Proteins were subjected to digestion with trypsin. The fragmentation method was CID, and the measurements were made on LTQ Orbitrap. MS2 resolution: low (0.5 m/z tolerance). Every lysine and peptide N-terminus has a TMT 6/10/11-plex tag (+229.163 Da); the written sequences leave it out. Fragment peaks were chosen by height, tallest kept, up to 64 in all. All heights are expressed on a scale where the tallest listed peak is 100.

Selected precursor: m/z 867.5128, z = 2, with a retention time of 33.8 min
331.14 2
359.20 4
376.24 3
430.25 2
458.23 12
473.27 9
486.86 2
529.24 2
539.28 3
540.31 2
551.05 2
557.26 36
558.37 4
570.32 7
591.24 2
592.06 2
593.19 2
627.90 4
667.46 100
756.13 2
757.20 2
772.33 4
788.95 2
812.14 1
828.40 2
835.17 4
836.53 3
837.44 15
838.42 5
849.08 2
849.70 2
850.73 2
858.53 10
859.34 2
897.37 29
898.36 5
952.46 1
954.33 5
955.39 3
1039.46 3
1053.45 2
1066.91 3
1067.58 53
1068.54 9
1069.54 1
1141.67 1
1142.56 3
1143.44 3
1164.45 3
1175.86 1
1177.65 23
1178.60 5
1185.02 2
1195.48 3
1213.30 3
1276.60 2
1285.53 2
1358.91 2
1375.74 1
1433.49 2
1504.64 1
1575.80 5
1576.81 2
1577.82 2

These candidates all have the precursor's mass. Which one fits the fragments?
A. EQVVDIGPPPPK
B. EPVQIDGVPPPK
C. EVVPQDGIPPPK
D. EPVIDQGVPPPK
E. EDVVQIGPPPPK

Answer: C, EVVPQDGIPPPK. b and y ions matched: 10 for A, 9 for B, 17 for C, 10 for D and 9 for E.

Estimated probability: 99%
Ion assignments:
- y1, 376.24
- a2, 430.25
- b2, 458.23
- y2, 473.27
- b3-H2O, 539.28
- b3-H2O iso1, 540.31
- b3, 557.26
- b3 iso1, 558.37
- y3, 570.32
- y4, 667.46
- y6, 837.44
- y6 iso1, 838.42
- precursor-H2O++, 858.53
- b6, 897.37
- b6 iso1, 898.36
- b7, 954.33
- b7 iso1, 955.39
- a8, 1039.46
- b8, 1067.58
- b8 iso1, 1068.54
- b9, 1164.45
- y9, 1177.65
- y9 iso1, 1178.60